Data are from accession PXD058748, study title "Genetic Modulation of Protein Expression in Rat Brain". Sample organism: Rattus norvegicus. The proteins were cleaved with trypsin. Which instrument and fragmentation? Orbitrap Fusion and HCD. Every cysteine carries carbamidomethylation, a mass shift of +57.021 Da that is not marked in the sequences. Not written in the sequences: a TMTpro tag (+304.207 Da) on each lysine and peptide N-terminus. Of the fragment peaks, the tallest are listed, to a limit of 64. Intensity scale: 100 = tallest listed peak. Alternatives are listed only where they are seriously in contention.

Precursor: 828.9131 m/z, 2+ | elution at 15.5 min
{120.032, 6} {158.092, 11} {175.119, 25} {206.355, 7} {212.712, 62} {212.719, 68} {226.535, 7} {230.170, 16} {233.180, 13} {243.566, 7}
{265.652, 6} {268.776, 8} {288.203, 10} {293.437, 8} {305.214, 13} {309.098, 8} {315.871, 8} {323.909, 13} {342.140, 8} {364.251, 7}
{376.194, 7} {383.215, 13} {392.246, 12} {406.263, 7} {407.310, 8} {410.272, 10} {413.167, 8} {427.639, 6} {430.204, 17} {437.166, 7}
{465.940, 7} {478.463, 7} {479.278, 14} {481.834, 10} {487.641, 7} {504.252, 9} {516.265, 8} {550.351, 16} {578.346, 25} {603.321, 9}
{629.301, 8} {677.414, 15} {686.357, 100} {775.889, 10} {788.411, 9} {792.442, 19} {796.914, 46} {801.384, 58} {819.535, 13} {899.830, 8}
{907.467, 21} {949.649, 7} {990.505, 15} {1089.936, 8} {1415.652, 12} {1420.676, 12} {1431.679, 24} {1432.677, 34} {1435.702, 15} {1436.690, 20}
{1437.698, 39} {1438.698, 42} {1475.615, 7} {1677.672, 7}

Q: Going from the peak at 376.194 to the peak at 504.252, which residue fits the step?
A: The residue matching the gap of 128.058 is glutamine (Q), residue mass 128.059.

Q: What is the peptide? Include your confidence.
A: SSVVDDM[+15.9949]VQSNR
P(correct): 99%
Runners-up: none close

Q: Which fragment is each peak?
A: 175.12 -> y_1; 376.19 -> y_3; 504.25 -> y_4; 603.32 -> y_5; 392.25 -> b_1; 479.28 -> b_2; 578.35 -> b_3; 677.41 -> b_4; 792.44 -> b_5; 907.47 -> b_6; 158.09 -> y_1-NH3; 686.36 -> y_6-CH4SO; 801.38 -> y_7-CH4SO; 990.51 -> b_7-CH4SO; 364.25 -> a_1; 550.35 -> a_3; 796.91 -> precursor-CH4SO++; 305.21 -> cleaved tag

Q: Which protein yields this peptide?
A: Inositol-3-phosphate synthase 1 (Isyna1, Q6AYK3), residues 357 to 368.

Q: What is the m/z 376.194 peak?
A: Ion: y_3. m/z: 376.194. Corresponds to the last 3 residues (SNR), charge 1+.